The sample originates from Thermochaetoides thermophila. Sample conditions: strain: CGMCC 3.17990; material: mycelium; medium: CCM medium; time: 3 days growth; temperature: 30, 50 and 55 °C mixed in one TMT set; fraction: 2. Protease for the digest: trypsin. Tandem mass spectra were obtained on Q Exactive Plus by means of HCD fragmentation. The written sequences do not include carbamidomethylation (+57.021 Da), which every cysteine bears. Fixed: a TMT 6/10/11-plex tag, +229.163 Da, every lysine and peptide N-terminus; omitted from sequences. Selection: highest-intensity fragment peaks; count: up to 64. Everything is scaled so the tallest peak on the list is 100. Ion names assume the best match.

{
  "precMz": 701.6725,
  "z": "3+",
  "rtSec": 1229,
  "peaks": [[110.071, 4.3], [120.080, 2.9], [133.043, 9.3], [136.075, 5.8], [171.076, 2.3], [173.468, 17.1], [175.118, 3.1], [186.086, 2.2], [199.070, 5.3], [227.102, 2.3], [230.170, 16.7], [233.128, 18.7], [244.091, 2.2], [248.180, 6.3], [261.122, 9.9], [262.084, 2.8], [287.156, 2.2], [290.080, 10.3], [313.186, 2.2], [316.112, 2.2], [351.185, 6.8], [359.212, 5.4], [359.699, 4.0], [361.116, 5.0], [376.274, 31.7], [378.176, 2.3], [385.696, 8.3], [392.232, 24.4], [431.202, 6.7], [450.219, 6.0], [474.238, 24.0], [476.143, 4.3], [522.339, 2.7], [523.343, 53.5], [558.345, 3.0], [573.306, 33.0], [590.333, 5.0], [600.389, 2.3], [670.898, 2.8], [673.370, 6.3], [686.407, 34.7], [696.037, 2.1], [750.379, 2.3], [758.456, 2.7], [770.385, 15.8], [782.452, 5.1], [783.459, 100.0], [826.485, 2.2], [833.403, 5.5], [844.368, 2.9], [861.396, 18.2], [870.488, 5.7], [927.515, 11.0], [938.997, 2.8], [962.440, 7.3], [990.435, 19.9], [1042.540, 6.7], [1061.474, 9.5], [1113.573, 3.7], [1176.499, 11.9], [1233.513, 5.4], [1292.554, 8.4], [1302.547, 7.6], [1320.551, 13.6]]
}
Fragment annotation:
120.080 → imm(F)
133.043 → imm(C(cam))
136.075 → imm(Y)
230.170 → intact tag
233.128 → internal PY-CO
244.091 → internal ADG
261.122 → internal PY
262.084 → internal CE-CO
290.080 → internal CE
316.112 → internal EAD
359.212 → b1
361.116 → internal CEA
376.274 → y1
392.232 → y4++
474.238 → b2
476.143 → internal CEAD
523.343 → y2
573.306 → b3
686.407 → y3
783.459 → y4
833.403 → a5
844.368 → b5-NH3
861.396 → b5
870.488 → y5
927.515 → y6
962.440 → a6
990.435 → b6
1042.540 → y7
1061.474 → b7
1113.573 → y8
1176.499 → b8
1233.513 → b9
1292.554 → a10
1302.547 → b10-H2O
1320.551 → b10
Ranked matches: {"EDVQCEADGSPYFK": "almost certain"}
Modifications: only the fixed ones; Chemical formula: C86[13C]8H141N19[15N]2O31S; Monoisotopic mass: 2102.0032 Da; Backbone bonds with an ion: 12 of 13; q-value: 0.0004; Stretches of unproven order: Q4-C5